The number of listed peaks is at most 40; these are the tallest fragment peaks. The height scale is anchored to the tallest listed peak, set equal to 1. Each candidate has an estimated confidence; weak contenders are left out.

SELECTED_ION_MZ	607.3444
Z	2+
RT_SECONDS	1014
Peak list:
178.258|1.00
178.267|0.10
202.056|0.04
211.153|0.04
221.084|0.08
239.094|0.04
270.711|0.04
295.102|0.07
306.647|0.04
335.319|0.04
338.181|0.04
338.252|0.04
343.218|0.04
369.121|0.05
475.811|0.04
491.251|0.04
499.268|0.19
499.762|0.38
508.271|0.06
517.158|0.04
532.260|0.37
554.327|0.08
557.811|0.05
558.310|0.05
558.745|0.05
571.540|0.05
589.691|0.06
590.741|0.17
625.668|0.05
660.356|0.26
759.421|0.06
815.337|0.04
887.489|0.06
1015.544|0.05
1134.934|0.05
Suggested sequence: VVQQVKGHYR
Certainty: 0.99
Precursor mass error: +1.2 ppm
Backbone bonds with an ion: 7 of 9
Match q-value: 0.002
Species: Homo sapiens
Precursor neutral mass: 1212.674 Da
Peaks accounted for: 499.762 [y8-NH3++] | 532.260 [y4+] | 660.356 [y5+] | 554.327 [b5+] | 508.271 [y8++] | 759.421 [y6+] | 887.489 [y7+] | 1015.544 [y8+] | 558.310 [y9++ 13C] | 557.811 [y9++] | 338.181 [y2+]

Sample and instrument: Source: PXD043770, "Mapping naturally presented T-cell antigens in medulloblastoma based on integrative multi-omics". Sample source (organism): Homo sapiens. Conditions of this sample: material: brain tumor tissue; clinical group: medulloblastoma; extract: HLA class I immunoprecipitation (W6/32). The peptides were measured without protease digestion. Recorded with CID fragmentation (instrument: Orbitrap Fusion Lumos).